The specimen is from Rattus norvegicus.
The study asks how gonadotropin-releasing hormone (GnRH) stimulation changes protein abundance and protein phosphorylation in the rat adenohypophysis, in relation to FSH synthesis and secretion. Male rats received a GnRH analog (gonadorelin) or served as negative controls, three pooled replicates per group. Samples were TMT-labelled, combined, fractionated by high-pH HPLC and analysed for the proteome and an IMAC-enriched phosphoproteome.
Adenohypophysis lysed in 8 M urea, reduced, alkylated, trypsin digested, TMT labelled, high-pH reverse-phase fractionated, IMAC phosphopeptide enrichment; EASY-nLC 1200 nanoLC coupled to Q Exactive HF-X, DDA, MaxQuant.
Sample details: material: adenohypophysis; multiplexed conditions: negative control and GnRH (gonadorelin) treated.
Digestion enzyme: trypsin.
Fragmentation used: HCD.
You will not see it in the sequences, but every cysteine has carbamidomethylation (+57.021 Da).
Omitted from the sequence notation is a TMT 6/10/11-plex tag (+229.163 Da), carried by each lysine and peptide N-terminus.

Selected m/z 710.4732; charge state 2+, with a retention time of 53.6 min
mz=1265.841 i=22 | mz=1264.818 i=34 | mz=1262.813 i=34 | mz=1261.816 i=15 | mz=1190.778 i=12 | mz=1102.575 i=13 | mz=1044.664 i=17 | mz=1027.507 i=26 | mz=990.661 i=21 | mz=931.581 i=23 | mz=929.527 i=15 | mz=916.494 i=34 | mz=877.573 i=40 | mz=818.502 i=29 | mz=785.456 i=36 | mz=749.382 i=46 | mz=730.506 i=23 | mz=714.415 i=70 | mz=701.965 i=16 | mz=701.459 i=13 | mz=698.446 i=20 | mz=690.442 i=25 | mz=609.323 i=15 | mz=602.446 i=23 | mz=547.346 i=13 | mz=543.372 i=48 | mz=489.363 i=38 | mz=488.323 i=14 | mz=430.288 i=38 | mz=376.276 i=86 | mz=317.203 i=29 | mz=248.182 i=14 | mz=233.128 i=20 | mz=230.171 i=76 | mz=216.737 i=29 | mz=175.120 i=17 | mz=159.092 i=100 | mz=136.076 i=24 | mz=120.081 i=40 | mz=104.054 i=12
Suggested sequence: SLLFQLLK
Reliability: very strong
Mods: only the fixed ones | Theoretical neutral mass: 1418.9267 Da | Explained intensity: 47% | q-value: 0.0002 | Organism: Rattus norvegicus
Identified fragments:
y1	376.28
y2	489.36
y3	602.45
y4	730.51
y5	877.57
y6	990.66
b1	317.20
b2	430.29
b3	543.37
b4	690.44
b5	818.50
b6	931.58
b7	1044.66
precursor-NH3++	701.97
immonium F	120.08
tag ion	230.17